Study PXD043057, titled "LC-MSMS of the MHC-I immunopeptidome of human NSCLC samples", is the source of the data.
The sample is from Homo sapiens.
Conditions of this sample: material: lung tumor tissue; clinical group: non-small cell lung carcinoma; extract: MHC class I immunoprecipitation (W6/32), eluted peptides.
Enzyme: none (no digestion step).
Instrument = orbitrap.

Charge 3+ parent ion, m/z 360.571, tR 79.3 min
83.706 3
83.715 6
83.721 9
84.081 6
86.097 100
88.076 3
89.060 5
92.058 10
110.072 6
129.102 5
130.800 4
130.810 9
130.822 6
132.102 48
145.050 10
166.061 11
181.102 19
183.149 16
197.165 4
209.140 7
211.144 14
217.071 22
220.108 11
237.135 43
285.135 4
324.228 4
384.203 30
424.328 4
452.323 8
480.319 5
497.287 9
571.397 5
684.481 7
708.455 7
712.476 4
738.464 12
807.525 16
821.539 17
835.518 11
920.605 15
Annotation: 84.081 is imm(K-NH3) | 86.097 is imm(L/I) | 110.072 is imm(H) | 132.102 is y1 | 183.149 is internal PL-CO | 209.140 is a2 | 211.144 is internal PL | 237.135 is b2 | 285.135 is internal HF | 324.228 is internal PLL | 384.203 is b3 | 452.323 is internal IKPL | 497.287 is b4 | 807.525 is a7 | 835.518 is b7
Proposed peptides:
1. VHFIKPLLL (prob. 90%)
Monoisotopic mass: 1078.6903 Da
Matched intensity: 60%
Backbone bonds with an ion: 5 of 8
Source protein: Protein THEMIS2 (THEMIS2, Q5TEJ8)
Protein's organism: Homo sapiens